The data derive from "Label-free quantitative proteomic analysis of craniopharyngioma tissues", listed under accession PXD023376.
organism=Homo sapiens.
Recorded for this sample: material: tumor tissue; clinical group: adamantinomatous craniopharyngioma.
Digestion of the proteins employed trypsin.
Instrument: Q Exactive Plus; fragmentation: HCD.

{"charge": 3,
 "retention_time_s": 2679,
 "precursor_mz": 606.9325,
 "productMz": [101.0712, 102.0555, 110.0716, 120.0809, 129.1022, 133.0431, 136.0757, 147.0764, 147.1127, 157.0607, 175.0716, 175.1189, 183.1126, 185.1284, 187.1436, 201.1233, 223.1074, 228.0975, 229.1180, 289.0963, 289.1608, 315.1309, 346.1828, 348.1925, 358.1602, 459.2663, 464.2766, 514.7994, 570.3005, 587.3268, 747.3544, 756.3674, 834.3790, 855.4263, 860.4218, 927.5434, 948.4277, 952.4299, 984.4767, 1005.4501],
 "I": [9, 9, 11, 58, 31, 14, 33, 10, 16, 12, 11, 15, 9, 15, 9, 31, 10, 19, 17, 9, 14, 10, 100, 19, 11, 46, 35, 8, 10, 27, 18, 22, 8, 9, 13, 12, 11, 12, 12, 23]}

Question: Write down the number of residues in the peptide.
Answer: Number of residues: 20.

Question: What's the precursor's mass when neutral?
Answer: Evaluating 3 × (m/z − 1.00728) gives 1817.776 Da.

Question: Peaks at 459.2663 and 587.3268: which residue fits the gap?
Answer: Gap of 128.0605 observed, consistent with residue mass 128.0586 for glutamine (Q).

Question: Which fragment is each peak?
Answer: [(175.1189, "y1+ +R"), (289.1608, "y3+ +GG"), (346.1828, "y4+ +G"), (459.2663, "y5+ +L"), (587.3268, "y6+ +Q"), (747.3544, "y7+ +C(cam)"), (834.3790, "y8+ +S"), (948.4277, "y10+ +GG"), (1005.4501, "y11+ +G"), (175.0716, "b2+ +SS"), (570.3005, "y6-NH3+"), (157.0607, "b2-H2O+"), (228.0975, "b3-H2O+"), (315.1309, "b4-H2O+"), (147.0764, "a2+"), (289.0963, "int(C(cam)Q)"), (101.0712, "immonium Q"), (120.0809, "immonium F"), (133.0431, "immonium C(cam)"), (136.0757, "immonium Y")]

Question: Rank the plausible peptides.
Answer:
* SSASYGGGFGGGSC(cam)QLGGGR (99%)